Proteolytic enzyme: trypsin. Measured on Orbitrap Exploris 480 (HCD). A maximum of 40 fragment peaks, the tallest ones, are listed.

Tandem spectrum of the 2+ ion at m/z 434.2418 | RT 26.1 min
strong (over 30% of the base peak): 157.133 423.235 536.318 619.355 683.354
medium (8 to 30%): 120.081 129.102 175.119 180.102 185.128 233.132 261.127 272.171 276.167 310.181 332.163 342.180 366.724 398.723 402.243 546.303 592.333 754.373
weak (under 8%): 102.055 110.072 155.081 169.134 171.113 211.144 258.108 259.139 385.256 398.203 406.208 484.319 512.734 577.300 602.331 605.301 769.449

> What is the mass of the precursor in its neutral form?
(m/z − 1.00728) × 2 = 866.469 Da.

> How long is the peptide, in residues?
Number of residues: 7.

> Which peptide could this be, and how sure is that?
1. ALM(ox)IFTR, probability 99%

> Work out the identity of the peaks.
y1 175.119, y2 276.167, y3 423.235, y4 536.318, y5 683.354, y5++ 342.180, y6++ 398.723, b2 185.128, b3 332.163, y2-NH3 259.139, y3-NH3 406.208, y5-CH4SO 619.355, y5-CH4SO++ 310.181, y6-CH4SO++ 366.724, a2 157.133, precursor-CH4SO++ 402.243, LM(ox)-CO internal 233.132, LM(ox) internal 261.127, Imm-F 120.081

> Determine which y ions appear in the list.
y1, y2, y3, y4, y5 and y6.

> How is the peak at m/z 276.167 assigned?
Ion y2 is the peak at m/z 276.167: the last 2 residues (TR), charge 1+.

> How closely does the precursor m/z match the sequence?
The expected m/z is 434.2415, making the error +0.7 ppm.

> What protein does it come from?
Type II secretion system protein (Amuc_1584, B2ULL7), residues 78 to 84.